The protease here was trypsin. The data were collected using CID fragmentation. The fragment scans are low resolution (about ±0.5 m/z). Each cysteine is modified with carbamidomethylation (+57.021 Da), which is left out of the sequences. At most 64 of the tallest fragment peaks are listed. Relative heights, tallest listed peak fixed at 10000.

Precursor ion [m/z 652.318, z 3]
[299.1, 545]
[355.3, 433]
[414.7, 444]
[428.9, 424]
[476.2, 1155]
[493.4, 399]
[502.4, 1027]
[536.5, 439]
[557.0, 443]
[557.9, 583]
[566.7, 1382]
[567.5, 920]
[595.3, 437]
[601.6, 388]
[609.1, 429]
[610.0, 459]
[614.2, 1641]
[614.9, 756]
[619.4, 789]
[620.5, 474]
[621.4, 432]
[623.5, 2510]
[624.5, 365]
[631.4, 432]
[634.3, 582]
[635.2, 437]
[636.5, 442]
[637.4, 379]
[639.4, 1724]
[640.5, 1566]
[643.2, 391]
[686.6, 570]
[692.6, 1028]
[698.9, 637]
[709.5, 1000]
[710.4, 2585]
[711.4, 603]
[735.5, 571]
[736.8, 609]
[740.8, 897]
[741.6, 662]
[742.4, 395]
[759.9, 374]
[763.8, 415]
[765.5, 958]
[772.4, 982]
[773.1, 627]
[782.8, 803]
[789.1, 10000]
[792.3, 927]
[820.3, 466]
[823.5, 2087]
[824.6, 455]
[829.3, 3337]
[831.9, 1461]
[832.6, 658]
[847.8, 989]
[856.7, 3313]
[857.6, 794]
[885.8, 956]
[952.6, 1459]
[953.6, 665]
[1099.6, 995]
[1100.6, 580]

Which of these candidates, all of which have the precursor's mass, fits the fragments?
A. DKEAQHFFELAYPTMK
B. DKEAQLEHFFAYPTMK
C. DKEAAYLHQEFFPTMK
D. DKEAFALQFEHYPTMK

A
For the b and y ions, the match counts are 17 for A, 13 for B, 7 for C and 6 for D.

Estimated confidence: confident
What each peak is: 428.9 = b7(2+); 476.2 = y4; 502.4 = b8(2+); 566.7 = b9(2+); 614.2 = y15(3+) or b10-18(2+); 623.5 = b10(2+); 639.4 = y5; 692.6 = y11(2+); 709.5 = b6; 710.4 = y6; 711.4 = y6 13C; 740.8 = b12(2+); 789.1 = b13(2+); 792.3 = y13(2+); 823.5 = y7; 824.6 = y7 13C; 856.7 = y14(2+); 952.6 = y8; 953.6 = y8 13C; 1099.6 = y9; 1100.6 = y9 13C